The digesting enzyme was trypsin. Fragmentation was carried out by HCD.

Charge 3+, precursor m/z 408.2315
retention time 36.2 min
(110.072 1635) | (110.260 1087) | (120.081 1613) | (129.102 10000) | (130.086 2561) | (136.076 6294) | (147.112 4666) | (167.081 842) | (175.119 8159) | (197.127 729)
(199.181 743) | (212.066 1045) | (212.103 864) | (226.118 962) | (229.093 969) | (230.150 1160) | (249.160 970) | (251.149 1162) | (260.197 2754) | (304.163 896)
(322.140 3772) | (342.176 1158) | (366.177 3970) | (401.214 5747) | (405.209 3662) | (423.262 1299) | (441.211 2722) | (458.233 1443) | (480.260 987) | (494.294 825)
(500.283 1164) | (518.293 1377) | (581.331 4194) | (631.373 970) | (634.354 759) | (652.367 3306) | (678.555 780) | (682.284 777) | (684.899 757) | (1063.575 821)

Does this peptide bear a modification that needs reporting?
No, none to report.

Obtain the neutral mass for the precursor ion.
A neutral mass of 1221.673 Da follows from (m/z − 1.00728) × 3.

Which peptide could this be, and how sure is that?
TKNNLASAYLK [99%]

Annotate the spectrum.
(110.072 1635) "n/a" | (110.260 1087) "n/a" | (120.081 1613) "n/a" | (129.102 10000) "y1-H2O+" | (130.086 2561) "y1-NH3+" | (136.076 6294) "immonium Y" | (147.112 4666) "y1+" | (167.081 842) "n/a" | (175.119 8159) "n/a" | (197.127 729) "n/a"
(199.181 743) "n/a" | (212.066 1045) "n/a" | (212.103 864) "n/a" | (226.118 962) "n/a" | (229.093 969) "n/a" | (230.150 1160) "b2+" | (249.160 970) "n/a" | (251.149 1162) "n/a" | (260.197 2754) "y2+" | (304.163 896) "n/a"
(322.140 3772) "int. SAY" | (342.176 1158) "int. NNL" | (366.177 3970) "n/a" | (401.214 5747) "n/a" | (405.209 3662) "n/a" | (423.262 1299) "y3+" | (441.211 2722) "b4-NH3+" | (458.233 1443) "b4+" | (480.260 987) "n/a" | (494.294 825) "y4+"
(500.283 1164) "n/a" | (518.293 1377) "n/a" | (581.331 4194) "y5+" | (631.373 970) "n/a" | (634.354 759) "y6-H2O+" | (652.367 3306) "y6+" | (678.555 780) "n/a" | (682.284 777) "n/a" | (684.899 757) "n/a" | (1063.575 821) "n/a"

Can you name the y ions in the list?
y1, y2, y3, y4, y5 and y6.

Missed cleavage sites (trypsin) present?
The peptide has 1, after K2.

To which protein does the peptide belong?
Kinesin light chain 3 (KLC3, Q6P597), residues 377 to 387.